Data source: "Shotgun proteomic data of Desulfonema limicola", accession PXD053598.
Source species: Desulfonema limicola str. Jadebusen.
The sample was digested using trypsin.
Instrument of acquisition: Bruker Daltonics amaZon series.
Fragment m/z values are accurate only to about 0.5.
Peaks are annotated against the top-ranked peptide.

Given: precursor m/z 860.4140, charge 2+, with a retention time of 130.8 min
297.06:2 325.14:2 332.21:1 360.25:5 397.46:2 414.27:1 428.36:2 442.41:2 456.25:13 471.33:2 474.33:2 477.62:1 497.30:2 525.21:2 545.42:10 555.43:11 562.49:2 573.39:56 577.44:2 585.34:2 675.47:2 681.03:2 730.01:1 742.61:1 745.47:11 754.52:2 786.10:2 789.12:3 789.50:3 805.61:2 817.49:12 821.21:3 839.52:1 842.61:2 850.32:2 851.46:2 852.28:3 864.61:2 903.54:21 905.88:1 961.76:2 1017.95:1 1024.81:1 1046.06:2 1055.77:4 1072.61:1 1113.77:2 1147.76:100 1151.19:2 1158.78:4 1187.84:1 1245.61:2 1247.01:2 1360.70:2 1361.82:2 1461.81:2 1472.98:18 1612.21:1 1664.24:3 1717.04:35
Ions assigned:
- y7+, 675.47
- y9+, 903.54
- y11+, 1147.76
- y14++, 681.03
- y15++, 745.47
- b5+, 474.33
- b6+, 573.39
- b8+, 817.49
- b11+, 1158.78
- y16-H2O++, 786.10
- b5-H2O+, 456.25
- b6-H2O+, 555.43
- a3+, 332.21
- a6+, 545.42
Assignment: MVEGGVPFPMLSDAGGR
Confidence in the match: near certain, 99%
Runners-up: none
Mods: none; Chemical formula: C74H118N20O23S2; Precursor error: +0.8 ppm; Source protein: Alkyl hydroperoxide reductase C (dnl_49420, A0A975BC65); Neutral mass: 1718.813 Da; Residues whose order the peaks leave open: M1-V2, P7-F8, P9-M10, S12-R17